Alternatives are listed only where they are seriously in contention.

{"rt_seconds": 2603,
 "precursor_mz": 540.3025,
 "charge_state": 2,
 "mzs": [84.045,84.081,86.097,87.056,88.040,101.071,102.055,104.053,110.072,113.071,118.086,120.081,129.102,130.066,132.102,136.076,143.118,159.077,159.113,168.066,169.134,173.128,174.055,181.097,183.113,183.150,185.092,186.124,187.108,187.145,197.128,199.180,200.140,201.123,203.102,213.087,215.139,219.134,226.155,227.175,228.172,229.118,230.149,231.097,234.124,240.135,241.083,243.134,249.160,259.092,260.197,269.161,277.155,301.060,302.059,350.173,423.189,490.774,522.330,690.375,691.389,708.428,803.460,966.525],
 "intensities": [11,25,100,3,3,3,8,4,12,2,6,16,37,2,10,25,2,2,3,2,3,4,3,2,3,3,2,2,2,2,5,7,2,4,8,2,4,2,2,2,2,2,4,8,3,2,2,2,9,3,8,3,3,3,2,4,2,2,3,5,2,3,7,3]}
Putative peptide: EEISVYVKL (more likely than not)
Neutral mass: 1078.590 Da
Fragment ions: 86.097: immonium L/I, 84.081: immonium K-NH3, 136.076: immonium Y, 84.045: immonium E-H2O, 132.102: y1, 260.197: y2, 102.055: a1, 231.097: a2, 173.128: internal-IS-CO, 350.173: internal-SVY, 215.139: internal-EI-CO, 201.123: internal-IS, 259.092: b2, 708.428: y6, 159.113: internal-SV-CO, 183.113: internal-IS-H2O, 522.330: y4, 243.134: internal-EI, 228.172: internal-VK, 241.083: b2-H2O, 187.108: internal-SV

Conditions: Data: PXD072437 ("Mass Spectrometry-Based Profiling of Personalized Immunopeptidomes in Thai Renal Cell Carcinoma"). Taxon: Homo sapiens. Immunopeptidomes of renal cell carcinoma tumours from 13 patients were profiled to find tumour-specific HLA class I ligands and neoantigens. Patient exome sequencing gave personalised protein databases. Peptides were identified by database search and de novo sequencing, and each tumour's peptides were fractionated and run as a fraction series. These peptides were analyzed without prior protease digestion. The data come from Q Exactive HF.